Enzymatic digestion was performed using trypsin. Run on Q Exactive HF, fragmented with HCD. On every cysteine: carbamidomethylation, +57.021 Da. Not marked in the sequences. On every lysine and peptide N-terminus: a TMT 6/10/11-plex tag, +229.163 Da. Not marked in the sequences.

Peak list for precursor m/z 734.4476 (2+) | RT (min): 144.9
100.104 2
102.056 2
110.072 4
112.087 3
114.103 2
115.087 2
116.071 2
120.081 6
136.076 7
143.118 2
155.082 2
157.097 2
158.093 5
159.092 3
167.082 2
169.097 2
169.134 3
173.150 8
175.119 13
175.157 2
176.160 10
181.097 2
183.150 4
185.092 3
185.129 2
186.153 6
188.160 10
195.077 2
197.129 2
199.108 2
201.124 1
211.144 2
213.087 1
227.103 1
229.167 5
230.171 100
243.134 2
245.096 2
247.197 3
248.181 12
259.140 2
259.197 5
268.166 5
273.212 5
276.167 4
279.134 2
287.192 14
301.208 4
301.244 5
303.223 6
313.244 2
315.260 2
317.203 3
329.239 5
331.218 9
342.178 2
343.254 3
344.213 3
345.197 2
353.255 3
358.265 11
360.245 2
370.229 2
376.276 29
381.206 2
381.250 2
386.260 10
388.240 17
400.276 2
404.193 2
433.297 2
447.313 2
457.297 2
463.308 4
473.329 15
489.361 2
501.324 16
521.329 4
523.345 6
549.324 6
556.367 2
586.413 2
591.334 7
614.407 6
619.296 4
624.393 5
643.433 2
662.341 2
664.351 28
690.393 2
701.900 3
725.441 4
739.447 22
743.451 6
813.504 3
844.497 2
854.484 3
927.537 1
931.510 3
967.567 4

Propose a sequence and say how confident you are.
TGIIETTFK (confidence 0.99)

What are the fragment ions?
376.276  y1
523.345  y2
624.393  y3
725.441  y4
854.484  y5
967.567  y6
331.218  b1
388.240  b2
501.324  b3
614.407  b4
743.451  b5
844.497  b6
358.265  y1-H2O
370.229  b2-H2O
927.537  b7-H2O
303.223  a1
360.245  a2
473.329  a3
586.413  a4
102.056  E immonium
120.081  F immonium
230.171  whole tag

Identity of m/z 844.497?
The identity of the m/z 844.497 peak is b6: the first 6 residues (TGIIET), charge 1+.

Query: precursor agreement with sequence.
The theoretical value, m/z 734.4448, yields a relative error of +3.8 ppm.

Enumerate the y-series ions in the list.
y1, y2, y3, y4, y5 and y6.